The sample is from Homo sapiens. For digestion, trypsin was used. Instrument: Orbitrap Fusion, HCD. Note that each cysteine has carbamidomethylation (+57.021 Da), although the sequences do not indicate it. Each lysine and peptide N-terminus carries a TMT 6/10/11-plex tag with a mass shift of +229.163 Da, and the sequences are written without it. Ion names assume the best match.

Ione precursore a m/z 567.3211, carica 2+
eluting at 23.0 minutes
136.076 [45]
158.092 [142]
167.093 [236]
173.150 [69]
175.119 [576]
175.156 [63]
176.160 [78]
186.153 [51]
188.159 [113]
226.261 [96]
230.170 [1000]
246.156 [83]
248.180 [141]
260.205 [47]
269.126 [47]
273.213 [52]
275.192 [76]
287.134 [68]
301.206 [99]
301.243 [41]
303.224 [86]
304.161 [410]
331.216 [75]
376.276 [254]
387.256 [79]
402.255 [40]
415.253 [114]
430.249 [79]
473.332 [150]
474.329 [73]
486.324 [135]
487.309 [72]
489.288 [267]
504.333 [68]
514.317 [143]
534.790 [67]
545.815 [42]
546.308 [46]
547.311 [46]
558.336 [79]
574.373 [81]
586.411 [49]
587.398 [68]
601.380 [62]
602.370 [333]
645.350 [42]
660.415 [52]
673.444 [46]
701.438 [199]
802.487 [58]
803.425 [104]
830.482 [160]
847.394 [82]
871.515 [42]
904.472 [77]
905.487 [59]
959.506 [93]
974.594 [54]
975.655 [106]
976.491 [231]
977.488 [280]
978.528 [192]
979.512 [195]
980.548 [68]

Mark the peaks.
y1-NH3+ 158.09 | y1+ 175.12 | whole tag 230.17 | y2-NH3+ 287.13 | a1+ 303.22 | y2+ 304.16 | b1+ 331.22 | b3+ 489.29 | a4+ 574.37 | b4+ 602.37 | y5+ 645.35 | a5+ 673.44 | b5+ 701.44 | a6+ 802.49 | y7+ 803.43 | b6+ 830.48

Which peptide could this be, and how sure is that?
TGTIVEER
Probability correct: 98%
Competing matches: none found